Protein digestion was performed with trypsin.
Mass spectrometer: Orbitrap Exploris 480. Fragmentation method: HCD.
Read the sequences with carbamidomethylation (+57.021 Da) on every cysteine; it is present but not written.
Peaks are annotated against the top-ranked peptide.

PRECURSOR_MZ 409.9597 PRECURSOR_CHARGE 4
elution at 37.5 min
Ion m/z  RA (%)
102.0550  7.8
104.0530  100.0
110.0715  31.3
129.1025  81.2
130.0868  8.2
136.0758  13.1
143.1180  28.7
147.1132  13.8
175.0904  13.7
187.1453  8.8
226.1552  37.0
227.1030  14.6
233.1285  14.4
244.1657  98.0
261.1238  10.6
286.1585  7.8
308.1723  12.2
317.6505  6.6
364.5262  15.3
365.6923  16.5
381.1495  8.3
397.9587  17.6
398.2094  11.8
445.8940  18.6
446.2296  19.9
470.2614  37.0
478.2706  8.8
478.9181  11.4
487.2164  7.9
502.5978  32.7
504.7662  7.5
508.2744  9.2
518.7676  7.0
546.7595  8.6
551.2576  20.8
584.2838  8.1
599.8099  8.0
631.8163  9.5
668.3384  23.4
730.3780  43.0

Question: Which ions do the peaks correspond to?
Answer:
E immonium: 102.0550
M immonium: 104.0530
H immonium: 110.0715
y1-H2O: 129.1025
y1-NH3: 130.0868
Y immonium: 136.0758
y1: 147.1132
a2: 175.0904
y2-H2O: 226.1552
internal EP: 227.1030
internal PY-CO: 233.1285
y2: 244.1657
internal PY: 261.1238
internal AVH: 308.1723
y6²⁺: 365.6923
internal HNE: 381.1495
y11³⁺: 445.8940
y11³⁺+i: 446.2296
y4: 470.2614
y8²⁺: 478.2706
y12³⁺: 478.9181
internal PYPE: 487.2164
y13³⁺: 502.5978
b10²⁺: 584.2838
y10²⁺: 599.8099
y11²⁺: 668.3384
y6: 730.3780

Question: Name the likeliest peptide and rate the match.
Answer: MAVHNEPKPYPEPK
P(correct): 99%

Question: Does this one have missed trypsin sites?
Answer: Missed cleavages: none.